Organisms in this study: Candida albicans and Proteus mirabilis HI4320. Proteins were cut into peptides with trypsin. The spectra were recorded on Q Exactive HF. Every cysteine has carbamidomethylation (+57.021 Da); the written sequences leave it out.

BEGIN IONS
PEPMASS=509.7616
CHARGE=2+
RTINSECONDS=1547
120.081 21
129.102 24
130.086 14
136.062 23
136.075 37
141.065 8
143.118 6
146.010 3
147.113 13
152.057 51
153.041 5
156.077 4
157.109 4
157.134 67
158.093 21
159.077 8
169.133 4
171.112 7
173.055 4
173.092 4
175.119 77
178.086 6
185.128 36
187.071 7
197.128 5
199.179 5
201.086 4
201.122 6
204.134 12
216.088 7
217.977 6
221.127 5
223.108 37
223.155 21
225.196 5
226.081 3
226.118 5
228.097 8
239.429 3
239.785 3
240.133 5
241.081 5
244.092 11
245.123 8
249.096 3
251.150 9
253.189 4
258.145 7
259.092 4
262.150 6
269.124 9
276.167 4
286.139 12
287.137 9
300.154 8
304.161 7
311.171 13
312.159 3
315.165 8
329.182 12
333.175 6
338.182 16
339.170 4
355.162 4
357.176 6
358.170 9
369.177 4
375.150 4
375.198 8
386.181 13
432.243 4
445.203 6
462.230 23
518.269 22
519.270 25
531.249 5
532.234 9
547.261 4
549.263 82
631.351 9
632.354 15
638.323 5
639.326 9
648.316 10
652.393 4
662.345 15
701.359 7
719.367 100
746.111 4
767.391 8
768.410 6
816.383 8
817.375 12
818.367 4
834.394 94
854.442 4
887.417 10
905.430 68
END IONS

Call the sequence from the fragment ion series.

The neutral mass of the precursor (m/z 509.7616, 2+) is 1017.509 Da.

y ions: C-terminus first, starting mass water plus a proton (19.018):
y1 175.119: +156.101 = R
y2 304.161: +129.042 = E
y3 375.198: +71.037 = A
y4 462.230: +87.032 = S
y5 549.263: +87.033 = S
y6 662.345: +113.082 = L/I
y7 719.367: +57.022 = G
y8 834.394: +115.027 = D
y9 905.430: +71.036 = A
The gap from the last y ion to the whole peptide (MH+) is 113.09, which corresponds to L/I

Stepping through the b ions from the N-terminus, beginning from a proton (1.007):
b2 185.128: +184.121 = possibly A + L/I (order not shown)
b3 300.154: +115.026 = D
b4 357.176: +57.022 = G

Peptide: IADGLSSAER | calculated mass: 1017.509 Da. Note that the steps do not separate L from I.

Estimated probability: 99%
Annotated peaks: 175.119: y1; 304.161: y2; 375.198: y3; 462.230: y4; 549.263: y5; 662.345: y6; 719.367: y7; 834.394: y8; 905.430: y9; 185.128: b2; 300.154: b3; 357.176: b4; 157.109: y1-H2O; 158.093: y1-NH3; 287.137: y2-NH3; 358.170: y3-NH3; 445.203: y4-NH3; 531.249: y5-H2O; 532.234: y5-NH3; 701.359: y7-H2O; 816.383: y8-H2O; 817.375: y8-NH3; 887.417: y9-H2O; 339.170: b4-H2O; 157.134: a2; 329.182: a4; 141.065: SA-H2O internal; 143.118: GL-CO internal; 159.077: SA internal; 171.112: GL internal; 173.055: DG internal; 173.092: AE-CO internal; 187.071: AD internal; 201.086: AE internal; 201.122: LS internal; 240.133: GLS-H2O internal; 244.092: ADG internal; 258.145: GLS internal; 286.139: DGL internal; 375.150: SSAE internal